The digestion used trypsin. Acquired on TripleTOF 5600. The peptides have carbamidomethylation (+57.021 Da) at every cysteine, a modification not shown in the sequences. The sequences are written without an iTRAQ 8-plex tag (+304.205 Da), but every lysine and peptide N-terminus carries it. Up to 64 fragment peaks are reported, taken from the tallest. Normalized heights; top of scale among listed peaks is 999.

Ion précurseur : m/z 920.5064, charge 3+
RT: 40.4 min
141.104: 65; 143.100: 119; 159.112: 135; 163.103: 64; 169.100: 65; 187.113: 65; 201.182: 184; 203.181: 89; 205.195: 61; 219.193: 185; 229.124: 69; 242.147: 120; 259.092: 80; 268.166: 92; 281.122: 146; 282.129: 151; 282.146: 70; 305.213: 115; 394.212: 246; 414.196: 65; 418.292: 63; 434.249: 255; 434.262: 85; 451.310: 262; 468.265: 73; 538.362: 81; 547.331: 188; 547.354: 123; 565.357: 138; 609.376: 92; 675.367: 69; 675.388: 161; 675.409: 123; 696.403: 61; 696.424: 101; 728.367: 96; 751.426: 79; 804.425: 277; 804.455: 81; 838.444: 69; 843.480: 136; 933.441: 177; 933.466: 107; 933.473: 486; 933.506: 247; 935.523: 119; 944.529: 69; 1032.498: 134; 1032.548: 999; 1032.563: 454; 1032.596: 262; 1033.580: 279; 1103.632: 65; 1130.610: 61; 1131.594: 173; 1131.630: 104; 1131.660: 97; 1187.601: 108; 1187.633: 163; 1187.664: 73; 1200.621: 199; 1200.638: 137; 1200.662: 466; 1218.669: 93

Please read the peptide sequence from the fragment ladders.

For precursor m/z 920.5064 and charge 3+: neutral mass 2758.497 Da.

y fragments, read from the C-terminus, starting with one water and one proton (19.018):
y1 451.310: +432.292 = K(+304.21)
y2 565.357: +114.047 = N
y3 751.426: +186.069 = W
y5 935.523: +184.097 = tentatively P + S, order unknown
y6 1032.563: +97.040 = P
y8 1200.662: +168.099 = tentatively A + P, order unknown
Interval from the last y ion to the full peptide (MH+): 1558.84 = an unresolved gap

In the b series, reading runs from the N-terminus and begins at a proton (1.007):
b1 434.249: +433.242 = E with the terminal +304.21
b2 547.331: +113.082 = L/I
b3 675.388: +128.057 = Q
b5 933.473: +258.085 = a gap consistent with E + E
b6 1032.548: +99.075 = V
b7 1131.630: +99.082 = V
b8 1218.669: +87.039 = S

Joining the ladders at b 1218.669 and y 1200.662: 341.18 = an unresolved gap

These steps get as far as ELQ{258.085}VVS{341.18}{168.099}P{184.097}WNK, leaving the gaps open. Leu and Ile weigh the same, so both are written L.

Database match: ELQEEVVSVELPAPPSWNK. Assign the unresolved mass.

258.085 Da is EE, whose residues add up to 258.085.
341.18 Da is VEL, whose residues add up to 341.195.
168.099 Da is PA, whose residues add up to 168.090.
184.097 Da is PS, whose residues add up to 184.085.
Whole peptide: calculated 2758.500 Da, measured 2758.497.

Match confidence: 99%
Labelled peaks:
internal-LQ	242.147
internal-EE	259.092
intact tag	305.213
b1+	434.249
y1+	451.310
y5++	468.265
b2+	547.331
y2+	565.357
b3+	675.388
y3+	751.426
b4+	804.455
b5+	933.473
y5+	935.523
b6+	1032.548
y6+	1032.563
y7+	1103.632
b7+	1131.630
b8-H2O+	1200.638
y8+	1200.662
b8+	1218.669